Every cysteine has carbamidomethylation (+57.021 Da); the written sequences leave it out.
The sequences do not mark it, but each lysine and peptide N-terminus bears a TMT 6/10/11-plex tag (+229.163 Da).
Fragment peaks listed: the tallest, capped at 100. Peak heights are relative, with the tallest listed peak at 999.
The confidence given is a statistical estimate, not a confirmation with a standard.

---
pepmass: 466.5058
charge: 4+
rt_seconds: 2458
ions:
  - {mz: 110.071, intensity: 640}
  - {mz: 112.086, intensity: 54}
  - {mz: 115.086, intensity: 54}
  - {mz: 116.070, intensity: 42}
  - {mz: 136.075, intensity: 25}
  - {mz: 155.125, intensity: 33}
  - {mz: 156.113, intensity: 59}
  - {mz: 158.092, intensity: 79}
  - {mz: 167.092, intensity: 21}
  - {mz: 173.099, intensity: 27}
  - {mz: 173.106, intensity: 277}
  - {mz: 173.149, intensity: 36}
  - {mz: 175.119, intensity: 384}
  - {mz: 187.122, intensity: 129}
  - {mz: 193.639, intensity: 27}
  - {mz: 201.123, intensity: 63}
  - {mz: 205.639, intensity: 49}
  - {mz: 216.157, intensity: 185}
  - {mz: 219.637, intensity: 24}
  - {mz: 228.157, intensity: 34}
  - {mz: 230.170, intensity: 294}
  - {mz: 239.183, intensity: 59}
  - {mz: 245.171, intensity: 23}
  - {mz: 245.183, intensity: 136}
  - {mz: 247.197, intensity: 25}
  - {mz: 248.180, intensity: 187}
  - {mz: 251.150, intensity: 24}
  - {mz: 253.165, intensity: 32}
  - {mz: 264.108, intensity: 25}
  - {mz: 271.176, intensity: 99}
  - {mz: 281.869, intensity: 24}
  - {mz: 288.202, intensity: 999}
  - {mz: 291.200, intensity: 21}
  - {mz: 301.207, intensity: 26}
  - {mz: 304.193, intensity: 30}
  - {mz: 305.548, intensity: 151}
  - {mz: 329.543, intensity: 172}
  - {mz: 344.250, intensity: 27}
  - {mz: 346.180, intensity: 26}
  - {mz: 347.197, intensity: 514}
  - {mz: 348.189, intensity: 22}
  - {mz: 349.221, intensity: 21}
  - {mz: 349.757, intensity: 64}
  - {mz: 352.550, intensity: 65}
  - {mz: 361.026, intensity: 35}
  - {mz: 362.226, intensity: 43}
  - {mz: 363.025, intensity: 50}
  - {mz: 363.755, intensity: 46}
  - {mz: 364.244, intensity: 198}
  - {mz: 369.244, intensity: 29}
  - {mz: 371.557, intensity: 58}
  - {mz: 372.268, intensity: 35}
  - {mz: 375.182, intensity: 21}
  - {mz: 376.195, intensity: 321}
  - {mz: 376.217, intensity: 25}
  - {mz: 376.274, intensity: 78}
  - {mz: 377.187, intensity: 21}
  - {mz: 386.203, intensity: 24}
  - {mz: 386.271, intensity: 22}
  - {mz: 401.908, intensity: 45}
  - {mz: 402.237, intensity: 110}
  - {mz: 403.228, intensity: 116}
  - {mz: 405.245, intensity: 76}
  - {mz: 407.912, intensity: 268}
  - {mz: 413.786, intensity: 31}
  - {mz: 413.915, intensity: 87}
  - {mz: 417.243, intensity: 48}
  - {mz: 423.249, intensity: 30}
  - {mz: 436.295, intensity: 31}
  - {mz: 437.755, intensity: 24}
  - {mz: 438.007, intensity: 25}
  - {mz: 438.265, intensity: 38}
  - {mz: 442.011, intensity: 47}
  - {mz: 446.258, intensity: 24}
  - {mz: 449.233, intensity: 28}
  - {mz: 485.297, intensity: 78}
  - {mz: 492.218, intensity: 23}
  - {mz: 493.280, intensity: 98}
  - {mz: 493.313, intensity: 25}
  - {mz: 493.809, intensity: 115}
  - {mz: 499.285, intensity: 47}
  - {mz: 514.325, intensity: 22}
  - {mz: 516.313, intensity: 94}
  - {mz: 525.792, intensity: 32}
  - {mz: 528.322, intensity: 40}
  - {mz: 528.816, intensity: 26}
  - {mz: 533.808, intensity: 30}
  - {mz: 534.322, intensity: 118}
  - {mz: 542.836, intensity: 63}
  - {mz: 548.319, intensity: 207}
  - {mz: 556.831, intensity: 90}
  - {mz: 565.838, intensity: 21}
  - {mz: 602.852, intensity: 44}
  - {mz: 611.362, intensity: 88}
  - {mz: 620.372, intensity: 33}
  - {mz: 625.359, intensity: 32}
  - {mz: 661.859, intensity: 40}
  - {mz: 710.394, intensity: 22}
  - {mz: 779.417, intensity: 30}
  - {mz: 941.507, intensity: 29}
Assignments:
175.119 y1
288.202 y2
403.228 y3
516.313 y4
710.394 y6
386.271 b1
193.639 b1++
372.268 b2++
436.295 b3++
291.200 b3+++
493.809 b4++
329.543 b4+++
158.092 y1-NH3
271.176 y2-NH3
386.203 y3-NH3
499.285 y4-NH3
779.417 y7-H3PO4
363.755 b2-NH3++
485.297 b4-NH3++
528.322 b5-H3PO4++
556.831 b6-H3PO4++
625.359 b7-H3PO4++
442.011 precursor-H3PO4++++
110.071 Imm-H
112.086 Imm-R-NH3
230.170 intact tag
Putative peptide: RKQDS(ph)GHLDLR
How sure: high, 99%
Modified residues: phosphorylation on S5; Formula: C70[13C]8H134N23[15N]2O25P; Theoretical neutral mass: 1861.9929 Da; Precursor mass error: +0.6 ppm; Bonds covered: 9 of 10; Neutral mass: 1861.994 Da; Order not fixed by the main ion series: G6-H7

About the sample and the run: The sample comes from Homo sapiens. Sample conditions: material: biliary tract cancer cells; strain: KKU-100; time: 15 min; extract: Fe(III)-IMAC phosphopeptide enrichment. Proteins were proteolysed with trypsin. The mass spectrometer used for acquisition was Q Exactive.